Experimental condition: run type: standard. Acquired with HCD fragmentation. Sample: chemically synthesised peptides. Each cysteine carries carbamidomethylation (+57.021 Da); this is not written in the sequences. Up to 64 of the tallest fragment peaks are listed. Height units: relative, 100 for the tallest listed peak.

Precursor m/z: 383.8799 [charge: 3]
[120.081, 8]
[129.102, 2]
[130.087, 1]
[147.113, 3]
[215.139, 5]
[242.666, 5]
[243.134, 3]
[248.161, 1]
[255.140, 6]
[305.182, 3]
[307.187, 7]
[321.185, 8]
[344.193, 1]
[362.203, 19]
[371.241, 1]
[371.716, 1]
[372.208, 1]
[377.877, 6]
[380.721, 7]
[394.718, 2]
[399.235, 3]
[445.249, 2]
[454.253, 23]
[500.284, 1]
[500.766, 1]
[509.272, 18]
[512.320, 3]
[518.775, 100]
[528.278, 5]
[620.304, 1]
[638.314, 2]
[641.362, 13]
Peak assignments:
147.113,y1 +K
248.161,y2 +T
305.182,y3 +G
362.203,y4 +G
509.272,y5 +F
255.140,y5 2+
638.314,y6 +E
454.253,y8 2+ +RL
518.775,y9 2+ +E
243.134,b2 +LE
399.235,b3 +R
512.320,b4 +L
641.362,b5 +E
321.185,b5 2+
394.718,b6 2+ +F
129.102,y1-H2O
130.087,y1-NH3
344.193,y4-H2O
620.304,y6-H2O
445.249,y8-H2O 2+
215.139,a2
371.241,a3
377.877,p-H2O 3+
528.278,internal-ERLE
120.081,F immonium
Peptide matches: {"LERLEFGGTK": "confident"}
PTMs: none | Theoretical neutral mass: 1148.6190 Da | Mass error: -1.0 ppm | Bonds covered: 9 of 9 | Order not fixed by the main ion series: none